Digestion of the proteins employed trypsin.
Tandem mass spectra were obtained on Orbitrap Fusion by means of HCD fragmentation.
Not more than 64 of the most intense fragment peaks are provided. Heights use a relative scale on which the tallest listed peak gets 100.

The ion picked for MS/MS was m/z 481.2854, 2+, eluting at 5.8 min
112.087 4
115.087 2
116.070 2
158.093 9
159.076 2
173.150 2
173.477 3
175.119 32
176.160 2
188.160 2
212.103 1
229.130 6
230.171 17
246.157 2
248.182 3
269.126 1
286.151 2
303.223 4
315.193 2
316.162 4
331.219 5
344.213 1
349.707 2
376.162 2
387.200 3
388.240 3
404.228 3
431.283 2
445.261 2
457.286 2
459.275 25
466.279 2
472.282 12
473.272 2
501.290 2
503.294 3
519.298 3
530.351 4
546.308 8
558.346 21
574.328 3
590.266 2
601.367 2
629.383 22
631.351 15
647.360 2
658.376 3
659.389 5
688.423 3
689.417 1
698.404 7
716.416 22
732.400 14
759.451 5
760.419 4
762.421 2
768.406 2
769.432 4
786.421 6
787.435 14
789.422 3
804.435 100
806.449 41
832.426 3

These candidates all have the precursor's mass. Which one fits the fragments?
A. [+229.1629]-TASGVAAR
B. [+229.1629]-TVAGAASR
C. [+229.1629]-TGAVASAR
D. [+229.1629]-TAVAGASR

The answer is C.

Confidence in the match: firm
Fragment ions: 175.12 y1, 459.28 b3, 716.42 b6, 629.38 b5, 558.35 b4, 230.17 intact tag, 631.35 y7, 472.28 precursor-18^2, 158.09 y1-17, 698.40 b6-18, 229.13 y2-17, 331.22 b1, 316.16 y3-17, 769.43 b7-18, 530.35 a4, 303.22 a1, 112.09 R-17 immonium, 404.23 y4, 574.33 y6, 688.42 a6, 388.24 b2, 503.29 y5, 387.20 y4-17, 159.08 int. AS, 246.16 y2, 431.28 a3